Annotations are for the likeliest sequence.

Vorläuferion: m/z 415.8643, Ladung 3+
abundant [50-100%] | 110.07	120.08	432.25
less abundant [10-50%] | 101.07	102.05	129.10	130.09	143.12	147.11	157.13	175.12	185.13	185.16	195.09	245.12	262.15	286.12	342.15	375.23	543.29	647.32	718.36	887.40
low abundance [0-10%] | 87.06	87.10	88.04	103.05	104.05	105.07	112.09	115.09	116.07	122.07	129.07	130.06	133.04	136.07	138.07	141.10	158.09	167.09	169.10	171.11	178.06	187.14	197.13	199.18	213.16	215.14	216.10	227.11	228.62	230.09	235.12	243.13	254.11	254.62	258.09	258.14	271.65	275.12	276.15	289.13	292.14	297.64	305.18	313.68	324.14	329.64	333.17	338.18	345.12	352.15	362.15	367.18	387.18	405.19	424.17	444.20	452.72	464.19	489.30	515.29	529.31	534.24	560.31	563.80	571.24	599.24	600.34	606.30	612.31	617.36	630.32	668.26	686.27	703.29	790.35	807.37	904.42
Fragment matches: 175.12 [y1]; 262.15 [y2]; 375.23 [y3]; 432.25 [y4]; 560.31 [y5]; 807.37 [y7]; 904.42 [y8]; 452.72 [y8++]; 342.15 [b3]; 599.24 [b5]; 686.27 [b6]; 158.09 [y1-NH3]; 245.12 [y2-NH3]; 543.29 [y5-NH3]; 271.65 [y5-H2O++]; 630.32 [y6-NH3]; 790.35 [y7-NH3]; 887.40 [y8-NH3]; 444.20 [y8-NH3++]; 324.14 [b3-H2O]; 668.26 [b6-H2O]; 571.24 [a5]; 143.12 [int GI-CO]; 167.09 [int GH-CO]; 171.11 [int GI]; 195.09 [int GH]; 216.10 [int SQ]; 230.09 [int PC(+57.02)-CO]; 235.12 [int HP]; 258.09 [int PC(+57.02)]; 258.14 [int GIS]; 345.12 [int PC(+57.02)S]; 101.07 [immonium Q]; 110.07 [immonium H]; 112.09 [immonium R-NH3]; 120.08 [immonium F]; 133.04 [immonium C(cam)]
Assignment: FGHPC(+57.02)SQGISR (99%)
PTMs: carbamidomethylation on C5
Theoretical neutral mass: 1244.5720 Da
Matched intensity: 60%
Backbone bonds with an ion: 8 of 10
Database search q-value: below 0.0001
Source protein: VWFD domain-containing protein (A0A671UB16)
Protein's organism: Sparus aurata
Neutral mass: 1244.571 Da
Order taken from the database: F1-H3

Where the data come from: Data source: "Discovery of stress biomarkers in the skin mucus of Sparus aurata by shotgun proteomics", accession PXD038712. This sample is of Sparus aurata origin. Experimental condition: material: skin mucus; treatment: hypoxia. Enzyme used for proteolysis: trypsin. Instrument = Q Exactive.